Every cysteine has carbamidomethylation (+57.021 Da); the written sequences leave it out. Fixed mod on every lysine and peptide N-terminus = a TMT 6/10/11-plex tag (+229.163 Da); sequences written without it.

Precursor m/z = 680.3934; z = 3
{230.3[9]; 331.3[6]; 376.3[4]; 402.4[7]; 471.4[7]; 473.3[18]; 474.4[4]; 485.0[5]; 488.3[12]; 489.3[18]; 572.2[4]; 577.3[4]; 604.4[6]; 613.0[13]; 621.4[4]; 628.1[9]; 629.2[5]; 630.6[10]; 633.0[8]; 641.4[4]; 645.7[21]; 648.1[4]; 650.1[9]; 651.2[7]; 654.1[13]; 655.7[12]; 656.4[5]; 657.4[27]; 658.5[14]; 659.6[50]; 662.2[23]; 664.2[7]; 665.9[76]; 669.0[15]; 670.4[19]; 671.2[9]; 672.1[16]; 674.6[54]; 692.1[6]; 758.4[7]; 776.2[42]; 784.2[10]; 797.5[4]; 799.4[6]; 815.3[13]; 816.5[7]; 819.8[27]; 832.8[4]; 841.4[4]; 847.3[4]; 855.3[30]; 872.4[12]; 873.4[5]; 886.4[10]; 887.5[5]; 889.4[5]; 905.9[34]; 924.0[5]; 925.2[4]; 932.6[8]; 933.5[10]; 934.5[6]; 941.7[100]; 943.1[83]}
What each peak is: 376.3 (y1), 473.3 (y2), 657.4 (y4), 758.4 (y5), 815.3 (y6), 577.3 (y9++), 776.2 (y13++), 819.8 (y14++), 855.3 (y15++), 331.3 (b1), 402.4 (b2), 489.3 (b3), 799.4 (b6), 886.4 (b7), 613.0 (b10++), 641.4 (b11++), 692.1 (b12++), 784.2 (b14++), 797.5 (y6-H2O), 669.0 (y11-H2O++), 471.4 (b3-H2O), 674.6 (p-H2O+++), 474.4 (y2 iso1), 658.5 (y4 iso1), 816.5 (y6 iso1), 887.5 (b7 iso1)
Candidate: TASPVNSPAR[Methyl]GTPSPK (0.85)
Chemical formula: C83[13C]8H153N23[15N]2O27
Calculated mass: 2038.1577 Da
Mass error: +0.3 ppm
Measured neutral mass: 2038.158 Da

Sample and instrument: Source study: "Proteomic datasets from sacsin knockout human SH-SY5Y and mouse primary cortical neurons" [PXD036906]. Species of origin: Mus musculus. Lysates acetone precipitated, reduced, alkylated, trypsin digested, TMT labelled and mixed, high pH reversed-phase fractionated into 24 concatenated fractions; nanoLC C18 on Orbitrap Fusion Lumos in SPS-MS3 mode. Protease for the digest: trypsin. Note that fragmentation was by CID. Fragment tolerance: 0.5 m/z.